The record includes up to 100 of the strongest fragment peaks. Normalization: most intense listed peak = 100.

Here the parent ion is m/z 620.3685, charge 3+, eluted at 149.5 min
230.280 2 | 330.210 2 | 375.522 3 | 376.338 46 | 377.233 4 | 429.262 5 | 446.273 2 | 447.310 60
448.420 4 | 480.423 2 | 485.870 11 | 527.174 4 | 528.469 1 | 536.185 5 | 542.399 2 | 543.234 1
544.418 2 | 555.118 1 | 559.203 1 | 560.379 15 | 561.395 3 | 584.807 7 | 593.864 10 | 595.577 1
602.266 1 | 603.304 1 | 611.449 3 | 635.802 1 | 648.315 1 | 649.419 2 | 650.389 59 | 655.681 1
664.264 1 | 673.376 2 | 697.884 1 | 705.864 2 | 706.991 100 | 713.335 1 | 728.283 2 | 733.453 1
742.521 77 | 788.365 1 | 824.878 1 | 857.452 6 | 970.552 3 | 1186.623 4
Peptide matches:
  (tmt)-AQDLAEITDLLAK(tmt) (confidence 99%)
Precursor error: +1.0 ppm | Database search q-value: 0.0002 | Protein's organism: Paratrimastix pyriformis
Interpreted peaks: 447.310 = y2, 560.379 = y3, 429.262 = b2, 857.452 = b6, 970.552 = b7, 1186.623 = b9, 649.419 = y10-H2O²⁺

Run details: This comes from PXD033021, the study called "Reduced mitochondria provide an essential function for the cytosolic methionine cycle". The biological source of the sample is Paratrimastix pyriformis. The sample: material: cells; tmt channels: differential centrifugation subcellular fractions (LOPIT). The peptides come from proteins digested with trypsin. Measured on Orbitrap Fusion (CID).